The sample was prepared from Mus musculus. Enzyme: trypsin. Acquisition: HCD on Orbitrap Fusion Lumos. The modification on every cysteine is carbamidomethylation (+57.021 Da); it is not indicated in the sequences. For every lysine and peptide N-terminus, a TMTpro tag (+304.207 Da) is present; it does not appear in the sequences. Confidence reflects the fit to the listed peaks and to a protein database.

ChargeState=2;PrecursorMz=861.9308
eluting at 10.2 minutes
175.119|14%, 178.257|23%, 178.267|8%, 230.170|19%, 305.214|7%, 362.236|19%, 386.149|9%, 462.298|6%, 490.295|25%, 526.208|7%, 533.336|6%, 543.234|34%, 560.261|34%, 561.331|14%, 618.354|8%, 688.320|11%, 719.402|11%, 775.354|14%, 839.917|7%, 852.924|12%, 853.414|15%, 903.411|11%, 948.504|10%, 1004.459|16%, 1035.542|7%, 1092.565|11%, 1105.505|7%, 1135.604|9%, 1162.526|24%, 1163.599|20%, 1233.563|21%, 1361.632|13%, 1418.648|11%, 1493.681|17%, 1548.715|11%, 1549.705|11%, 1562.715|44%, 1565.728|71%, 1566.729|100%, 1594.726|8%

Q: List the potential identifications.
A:
#1 GQAGTTQSGAPCQR, probability 99%

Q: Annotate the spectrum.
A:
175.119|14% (y1), 178.257|23% (unknown), 178.267|8% (unknown), 230.170|19% (unknown), 305.214|7% (whole tag), 362.236|19% (b1), 386.149|9% (internal-PCQ), 462.298|6% (a2), 490.295|25% (b2), 526.208|7% (unknown), 533.336|6% (a3), 543.234|34% (y4-NH3), 560.261|34% (y4), 561.331|14% (b3), 618.354|8% (b4), 688.320|11% (y6), 719.402|11% (b5), 775.354|14% (y7), 839.917|7% (unknown), 852.924|12% (precursor-H2O^2), 853.414|15% (precursor-NH3^2), 903.411|11% (y8), 948.504|10% (b7), 1004.459|16% (y9), 1035.542|7% (b8), 1092.565|11% (b9), 1105.505|7% (y10), 1135.604|9% (a10), 1162.526|24% (y11), 1163.599|20% (b10), 1233.563|21% (y12), 1361.632|13% (y13), 1418.648|11% (unknown), 1493.681|17% (unknown), 1548.715|11% (unknown), 1549.705|11% (unknown), 1562.715|44% (unknown), 1565.728|71% (unknown), 1566.729|100% (unknown), 1594.726|8% (unknown)

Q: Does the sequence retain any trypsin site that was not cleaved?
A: No missed sites.

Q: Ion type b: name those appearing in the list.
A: b1, b2, b3, b4, b5, b7, b8, b9 and b10.